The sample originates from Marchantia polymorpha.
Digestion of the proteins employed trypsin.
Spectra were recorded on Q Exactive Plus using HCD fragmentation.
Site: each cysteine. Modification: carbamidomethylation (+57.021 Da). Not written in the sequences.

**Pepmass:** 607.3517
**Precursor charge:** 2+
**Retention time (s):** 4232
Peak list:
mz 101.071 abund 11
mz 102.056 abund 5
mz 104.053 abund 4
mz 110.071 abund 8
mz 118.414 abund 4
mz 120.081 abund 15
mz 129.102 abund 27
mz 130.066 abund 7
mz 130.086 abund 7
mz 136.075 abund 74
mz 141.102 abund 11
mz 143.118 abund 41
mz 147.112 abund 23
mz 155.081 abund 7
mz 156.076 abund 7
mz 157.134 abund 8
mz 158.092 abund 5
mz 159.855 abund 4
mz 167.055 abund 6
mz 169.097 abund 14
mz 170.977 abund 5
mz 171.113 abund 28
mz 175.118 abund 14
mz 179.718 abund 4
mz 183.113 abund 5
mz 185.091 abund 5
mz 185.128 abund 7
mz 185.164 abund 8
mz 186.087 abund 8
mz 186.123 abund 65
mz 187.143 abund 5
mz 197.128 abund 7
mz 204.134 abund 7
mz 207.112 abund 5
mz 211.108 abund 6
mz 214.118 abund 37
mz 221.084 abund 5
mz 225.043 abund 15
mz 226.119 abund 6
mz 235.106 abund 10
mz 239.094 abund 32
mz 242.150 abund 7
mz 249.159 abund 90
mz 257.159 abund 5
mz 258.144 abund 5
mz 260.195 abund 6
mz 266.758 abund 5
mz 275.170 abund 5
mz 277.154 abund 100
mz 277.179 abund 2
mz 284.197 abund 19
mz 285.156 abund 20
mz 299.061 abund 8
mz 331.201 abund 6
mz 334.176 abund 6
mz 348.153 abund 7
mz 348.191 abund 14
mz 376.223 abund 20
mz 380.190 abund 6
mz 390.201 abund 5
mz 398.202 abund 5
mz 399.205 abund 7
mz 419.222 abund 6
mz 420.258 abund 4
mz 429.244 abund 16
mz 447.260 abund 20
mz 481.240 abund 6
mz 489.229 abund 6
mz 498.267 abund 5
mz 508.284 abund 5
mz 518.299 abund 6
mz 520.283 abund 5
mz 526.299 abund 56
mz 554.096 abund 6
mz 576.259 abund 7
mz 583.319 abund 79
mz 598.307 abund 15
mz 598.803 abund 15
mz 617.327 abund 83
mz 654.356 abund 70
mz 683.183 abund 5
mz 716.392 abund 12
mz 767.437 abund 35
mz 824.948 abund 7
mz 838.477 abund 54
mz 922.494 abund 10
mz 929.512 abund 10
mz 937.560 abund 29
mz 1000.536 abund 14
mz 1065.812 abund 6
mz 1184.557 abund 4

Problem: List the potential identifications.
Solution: YLVALAGPPGAGK, 99%

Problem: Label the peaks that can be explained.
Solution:
- 147.11: y1+
- 204.13: y2+
- 275.17: y3+
- 429.24: y5+
- 526.30: y6+
- 583.32: y7+
- 654.36: y8+
- 767.44: y9+
- 838.48: y10+
- 277.15: b2+
- 376.22: b3+
- 447.26: b4+
- 129.10: y1-H2O+
- 130.09: y1-NH3+
- 186.12: y2-H2O+
- 257.16: y3-H2O+
- 258.14: y3-NH3+
- 249.16: a2+
- 143.12: internal VA-CO
- 155.08: internal GP
- 157.13: internal AL-CO
- 171.11: internal VA
- 185.13: internal AL
- 186.09: internal GAG
- 226.12: internal AGP
- 242.15: internal LAG
- 284.20: internal LVA
- 380.19: internal PPGAG
- 136.08: Y immonium
Likely interfering peptide: NVANVVPPFEK (2+), giving b2+ 214.12, b3+ 285.16, b5+ 498.27, y5+ 617.33, y6+ 716.39, y8+ 929.51